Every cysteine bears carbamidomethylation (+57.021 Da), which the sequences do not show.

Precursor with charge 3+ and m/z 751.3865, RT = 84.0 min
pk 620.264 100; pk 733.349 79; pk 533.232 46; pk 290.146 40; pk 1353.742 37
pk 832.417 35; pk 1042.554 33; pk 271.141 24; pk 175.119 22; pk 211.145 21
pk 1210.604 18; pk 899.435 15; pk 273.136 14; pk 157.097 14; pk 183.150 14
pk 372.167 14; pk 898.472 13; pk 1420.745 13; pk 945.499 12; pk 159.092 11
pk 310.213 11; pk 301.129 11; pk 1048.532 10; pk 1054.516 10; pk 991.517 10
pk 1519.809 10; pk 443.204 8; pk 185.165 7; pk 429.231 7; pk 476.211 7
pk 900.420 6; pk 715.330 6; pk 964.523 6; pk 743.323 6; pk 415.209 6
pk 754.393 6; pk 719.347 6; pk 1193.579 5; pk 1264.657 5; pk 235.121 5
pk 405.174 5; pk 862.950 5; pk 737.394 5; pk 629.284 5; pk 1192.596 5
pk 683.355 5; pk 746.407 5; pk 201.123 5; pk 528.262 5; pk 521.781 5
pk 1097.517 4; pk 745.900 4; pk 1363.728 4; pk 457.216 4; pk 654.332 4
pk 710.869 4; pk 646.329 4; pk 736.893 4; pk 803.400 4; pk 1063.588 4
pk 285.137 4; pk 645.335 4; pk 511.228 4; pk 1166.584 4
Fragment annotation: 157.097 -> b2 | 159.092 -> Imm-W | 175.119 -> y1 | 183.150 -> int. LP-CO | 201.123 -> int. IS | 211.145 -> int. LP | 235.121 -> int. HP | 271.141 -> b3 | 273.136 -> int. NW-CO | 285.137 -> int. FH | 290.146 -> y2 | 301.129 -> int. NW | 310.213 -> int. PLV | 372.167 -> int. NWA | 405.174 -> y3 | 443.204 -> int. ASFH | 457.216 -> b4 | 476.211 -> y4 | 511.228 -> b5-NH3 | 521.781 -> y10^2 | 528.262 -> b5 | 533.232 -> y5 | 620.264 -> y6 | 654.332 -> b12^2 | 710.869 -> b13^2 | 733.349 -> y7 | 736.893 -> y14-H2O^2 | 737.394 -> y14-NH3^2 | 745.900 -> y14^2 | 746.407 -> y14^2 iso1 | 832.417 -> y8 | 862.950 -> y16^2 | 898.472 -> y17^2 | 945.499 -> y9 | 991.517 -> y18^2 | 1042.554 -> y10 | 1048.532 -> y19^2 | 1097.517 -> b10 | 1192.596 -> b11-H2O | 1193.579 -> b11-NH3 | 1210.604 -> b11 | 1353.742 -> y13 | 1420.745 -> b13 | 1519.809 -> b14
Peptide: GVNWASFHPTLPLVISGADDR, probability 0.99
Molecular formula: C102H154N28O30
Mass error: -0.4 ppm
Matched intensity: 86%
Protein match: Coatomer subunit alpha (CPC23, D8LL95)
Species: Ectocarpus siliculosus
Neutral mass: 2251.138 Da

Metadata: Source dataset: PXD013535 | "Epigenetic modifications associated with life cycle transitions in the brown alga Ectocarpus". Material from Ectocarpus siliculosus was analysed. The study surveys histone post-translational modifications in the brown alga Ectocarpus by mass spectrometry of gel-purified histones. It combines this census with ChIP-seq and RNA-seq of sporophyte and gametophyte generations to relate histone marks to generation-biased gene expression. The deposited runs are identification runs. Experimental condition: strain: Ec32; material: histones from isolated nuclei; extract: acid-extracted histones, SDS-PAGE gel band, protease digest. Digestion protease: trypsin. Instrument: Q Exactive HF-X (fragmentation by HCD).